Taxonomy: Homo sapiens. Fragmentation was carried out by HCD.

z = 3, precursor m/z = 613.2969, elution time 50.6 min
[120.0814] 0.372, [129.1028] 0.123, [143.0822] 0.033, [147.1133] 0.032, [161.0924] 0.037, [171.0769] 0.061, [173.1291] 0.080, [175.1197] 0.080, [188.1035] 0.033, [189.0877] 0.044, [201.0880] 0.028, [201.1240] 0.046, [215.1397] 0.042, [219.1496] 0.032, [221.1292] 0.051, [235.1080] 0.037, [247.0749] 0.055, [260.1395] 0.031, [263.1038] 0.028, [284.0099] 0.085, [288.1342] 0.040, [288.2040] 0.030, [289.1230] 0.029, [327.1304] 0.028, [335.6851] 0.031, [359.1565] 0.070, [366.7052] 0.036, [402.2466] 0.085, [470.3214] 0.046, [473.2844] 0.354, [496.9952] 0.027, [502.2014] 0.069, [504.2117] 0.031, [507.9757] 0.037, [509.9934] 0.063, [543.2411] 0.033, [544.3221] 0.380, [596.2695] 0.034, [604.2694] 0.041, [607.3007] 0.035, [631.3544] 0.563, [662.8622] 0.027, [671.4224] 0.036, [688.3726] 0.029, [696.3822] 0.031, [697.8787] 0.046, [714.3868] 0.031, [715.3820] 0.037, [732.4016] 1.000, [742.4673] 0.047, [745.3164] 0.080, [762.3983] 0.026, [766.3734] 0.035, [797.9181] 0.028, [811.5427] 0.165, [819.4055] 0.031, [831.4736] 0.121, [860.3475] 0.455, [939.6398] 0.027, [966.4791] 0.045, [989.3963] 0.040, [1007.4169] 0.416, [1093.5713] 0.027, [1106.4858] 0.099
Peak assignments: y1 +R 175.1197, y2 +L 288.2040, y3 +N 402.2466, y4 +A 473.2844, y5 +A 544.3221, y6 +S 631.3544, y7 +T 732.4016, y7²⁺ 366.7052, y8 +V 831.4736, y10 +DF 1093.5713, b3 +KDD 359.1565, b5 +PS 543.2411, b7 +AM 745.3164, b8 +D 860.3475, b9 +F 1007.4169, b9²⁺ 504.2117, b10 +V 1106.4858, b11²⁺ +T 604.2694, y7-H2O 714.3868, y7-NH3 715.3820, b3-H2O²⁺ 171.0769, b6-H2O 596.2695, parent-H2O³⁺ 607.3007, int. AA 143.0822, int. TS-CO 161.0924, int. VT-CO 173.1291, int. TS 189.0877, int. VT 201.1240, int. DF-CO 235.1080, int. MD 247.0749, int. DF 263.1038, int. PSAMD 502.2014, imm F 120.0814
Possible sequences:
  KDDPSAMDFVTSAANLR (99%)
PTMs: none
Molecular formula: C77H124N22O28S
Error: +0.7 ppm
Source protein: SUMO-activating enzyme subunit 2 (UBA2, Q9UBT2)
Residues: 346-362
Taxon: Homo sapiens
Observed mass: 1836.869 Da
Residues whose order the peaks leave open: K1-D3, P4-S5, A6-M7